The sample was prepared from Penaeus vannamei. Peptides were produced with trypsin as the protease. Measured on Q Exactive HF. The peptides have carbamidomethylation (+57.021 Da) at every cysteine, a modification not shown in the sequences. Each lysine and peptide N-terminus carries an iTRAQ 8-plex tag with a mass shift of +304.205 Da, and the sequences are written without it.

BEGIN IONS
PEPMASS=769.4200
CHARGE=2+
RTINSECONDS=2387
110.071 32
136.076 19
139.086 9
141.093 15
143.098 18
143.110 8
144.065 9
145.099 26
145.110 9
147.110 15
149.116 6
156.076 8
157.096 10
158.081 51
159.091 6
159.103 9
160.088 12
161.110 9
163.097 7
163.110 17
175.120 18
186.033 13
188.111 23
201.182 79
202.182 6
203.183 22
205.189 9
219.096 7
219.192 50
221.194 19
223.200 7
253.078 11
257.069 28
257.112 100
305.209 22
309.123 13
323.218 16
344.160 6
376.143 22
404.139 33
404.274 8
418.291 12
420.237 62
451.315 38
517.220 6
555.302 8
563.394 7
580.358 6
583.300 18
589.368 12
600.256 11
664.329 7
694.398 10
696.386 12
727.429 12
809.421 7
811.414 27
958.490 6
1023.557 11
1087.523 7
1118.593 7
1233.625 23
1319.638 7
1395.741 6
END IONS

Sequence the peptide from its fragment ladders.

For the precursor at m/z 769.4200 in charge state 2+, the neutral mass is 1536.825 Da.

y series | from C-terminus | start H2O + H+ (19.018):
y1 451.315: +432.297 = K(+304.21)
y2 580.358: +129.043 = E
y3 727.429: +147.071 = F
y? 1118.593: +391.164 = a gap, not read here
Last y -> MH+ (whole peptide): 419.24 = D with the terminal +304.21

b ladder from the N-terminus, baseline proton = 1.007:
b1 420.237: +419.230 = D with the terminal +304.21
b2 583.300: +163.063 = Y
b3 696.386: +113.086 = L/I
b4 811.414: +115.028 = D
b5 958.490: +147.076 = F
b6 1087.523: +129.033 = E
Interval from the last b ion to the full peptide (MH+ less H2O): 432.30 = K(+304.21)

Peptide match DYLDFEK; calc. mass 1536.829 Da. Caveat: nothing in these steps tells L from I.

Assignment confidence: confident, 99%
Annotated peaks:
immonium Y 136.076
intact tag 305.209
b1 420.237
y1 451.315
a2 555.302
y2 580.358
b2 583.300
b3 696.386
y3 727.429
b4 811.414
b5 958.490
b6 1087.523
y6 1118.593